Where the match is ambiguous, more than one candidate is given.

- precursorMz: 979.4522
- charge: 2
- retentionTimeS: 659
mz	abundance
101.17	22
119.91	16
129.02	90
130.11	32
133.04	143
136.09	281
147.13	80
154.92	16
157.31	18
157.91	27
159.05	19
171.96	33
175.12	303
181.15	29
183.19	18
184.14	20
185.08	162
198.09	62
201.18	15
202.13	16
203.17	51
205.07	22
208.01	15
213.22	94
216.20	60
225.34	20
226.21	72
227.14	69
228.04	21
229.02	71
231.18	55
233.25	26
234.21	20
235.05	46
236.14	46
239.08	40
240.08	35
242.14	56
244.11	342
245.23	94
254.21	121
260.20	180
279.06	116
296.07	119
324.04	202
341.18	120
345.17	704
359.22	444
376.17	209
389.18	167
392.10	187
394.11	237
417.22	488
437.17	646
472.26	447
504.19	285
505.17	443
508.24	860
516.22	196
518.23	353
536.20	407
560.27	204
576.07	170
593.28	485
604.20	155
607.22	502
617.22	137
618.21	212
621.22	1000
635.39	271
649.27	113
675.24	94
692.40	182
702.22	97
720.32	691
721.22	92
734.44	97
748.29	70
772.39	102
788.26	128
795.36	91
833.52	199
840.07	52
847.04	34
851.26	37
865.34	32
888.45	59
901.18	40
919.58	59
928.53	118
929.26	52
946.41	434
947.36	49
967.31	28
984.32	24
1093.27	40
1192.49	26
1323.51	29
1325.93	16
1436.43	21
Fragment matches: 175.12 [y1], 518.23 [y4], 720.32 [y6], 946.41 [y8], 1192.49 [y10], 1323.51 [y11], 244.11 [b2], 635.39 [b5], 865.34 [b7], 928.53 [y8-H2O], 226.21 [b2-H2O], 389.18 [b3-H2O], 504.19 [b4-H2O], 505.17 [b4-NH3], 617.22 [b5-H2O], 618.21 [b5-NH3], 748.29 [b6-H2O], 101.17 [a1], 216.20 [a2], 607.22 [a5], 136.09 [immonium Y], 721.22 [y6 iso1], 947.36 [y8 iso1]
Sequences that fit:
- QDYDLMVFPESDSQKR (confidence 99%)
Modified residues: none
Chemical formula: C84H128N22O30S
Theoretical neutral mass: 1956.8887 Da
Error: +0.6 ppm
Matched intensity: 32%
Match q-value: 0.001
Measured neutral mass: 1956.890 Da
Stretches of unproven order: Q1-D2, Y3-L5, P9-E10, S11-D12, S13-K15

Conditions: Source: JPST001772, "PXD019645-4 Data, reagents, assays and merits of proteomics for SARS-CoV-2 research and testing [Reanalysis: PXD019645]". Protein digestion was performed with trypsin. For these measurements the instrument was Orbitrap Fusion Lumos. Low-resolution MS/MS; allow 0.5 m/z on fragment masses.